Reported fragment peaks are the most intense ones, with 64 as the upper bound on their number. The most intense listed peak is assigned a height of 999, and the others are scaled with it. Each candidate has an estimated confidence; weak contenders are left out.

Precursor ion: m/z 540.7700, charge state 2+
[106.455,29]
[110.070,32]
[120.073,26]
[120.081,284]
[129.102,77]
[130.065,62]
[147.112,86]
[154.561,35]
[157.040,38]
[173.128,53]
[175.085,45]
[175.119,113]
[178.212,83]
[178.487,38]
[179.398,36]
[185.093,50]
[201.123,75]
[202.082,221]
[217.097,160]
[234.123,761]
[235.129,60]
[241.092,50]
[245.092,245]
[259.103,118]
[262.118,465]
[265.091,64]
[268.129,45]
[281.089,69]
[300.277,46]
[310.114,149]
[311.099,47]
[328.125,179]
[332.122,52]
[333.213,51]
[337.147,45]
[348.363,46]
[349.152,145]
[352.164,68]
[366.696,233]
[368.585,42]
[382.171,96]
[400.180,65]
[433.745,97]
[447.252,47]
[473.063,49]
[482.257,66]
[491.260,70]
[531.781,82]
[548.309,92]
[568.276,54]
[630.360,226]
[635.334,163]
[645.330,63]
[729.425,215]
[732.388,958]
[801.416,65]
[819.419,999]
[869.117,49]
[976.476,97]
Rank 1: NFSPSTNSVK
Posterior probability: 99%
Modifications: none | Chemical formula: C46H73N13O17 | Calculated monoisotopic mass: 1079.5247 Da | Precursor error: +0.7 ppm | Matched intensity: 63% | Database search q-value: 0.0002 | Precursor neutral mass: 1079.525 Da
Explained peaks:
y8: 819.42
y7: 732.39
a2: 234.12
b2: 262.12
imm F: 120.08
b2-NH3: 245.09
y7^2: 366.70
internal-NS: 202.08
y6: 635.33
b3: 349.15
y5: 548.31
y1: 147.11
y1-H2O: 129.10
internal-PSTN: 400.18
y8-H2O: 801.42
a2 iso1: 235.13
b3-NH3: 332.12
y3: 333.21
internal-SP: 185.09
y4: 447.25

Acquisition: Protease: trypsin. Instrument: Orbitrap Fusion Lumos.